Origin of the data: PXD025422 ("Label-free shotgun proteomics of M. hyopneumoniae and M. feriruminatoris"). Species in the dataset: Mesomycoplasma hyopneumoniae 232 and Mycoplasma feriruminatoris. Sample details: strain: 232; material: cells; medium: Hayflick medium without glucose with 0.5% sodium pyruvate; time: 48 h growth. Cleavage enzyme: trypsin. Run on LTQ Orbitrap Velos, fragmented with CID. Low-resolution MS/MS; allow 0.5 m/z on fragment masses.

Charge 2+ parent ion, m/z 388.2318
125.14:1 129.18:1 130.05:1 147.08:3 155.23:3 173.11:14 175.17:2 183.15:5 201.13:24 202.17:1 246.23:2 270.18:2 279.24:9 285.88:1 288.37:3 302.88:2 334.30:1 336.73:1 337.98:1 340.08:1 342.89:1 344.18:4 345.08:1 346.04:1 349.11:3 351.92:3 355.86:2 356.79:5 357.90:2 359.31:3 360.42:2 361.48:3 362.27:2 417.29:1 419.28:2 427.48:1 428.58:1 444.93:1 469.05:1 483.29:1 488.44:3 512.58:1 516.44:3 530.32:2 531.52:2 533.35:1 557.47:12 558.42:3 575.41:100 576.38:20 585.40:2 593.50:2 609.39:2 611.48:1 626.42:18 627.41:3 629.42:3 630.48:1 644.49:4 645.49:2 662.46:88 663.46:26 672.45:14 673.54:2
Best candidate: ISSEIVK
Confidence: 99%
Formula: C34H62N8O12
Error: +0.4 ppm
Explained intensity: 74%
Bond coverage: 6 of 6
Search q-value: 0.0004
From protein: P60-like lipoprotein (mhp364, Q600U0)
Location: 46-52
Species: Mesomycoplasma hyopneumoniae
Precursor neutral mass: 774.449 Da
Stretches of unproven order: none
Matched peaks:
  147.08 y1
  173.11 a2
  183.15 b2-H2O
  201.13 b2
  246.23 y2
  270.18 b3-H2O
  279.24 y5-H2O^2
  359.31 y3
  488.44 y4
  530.32 b5
  557.47 y5-H2O
  575.41 y5
  576.38 y5 isotope
  629.42 b6
  630.48 b6 isotope
  644.49 y6-H2O
  645.49 y6-H2O isotope
  662.46 y6
  663.46 y6 isotope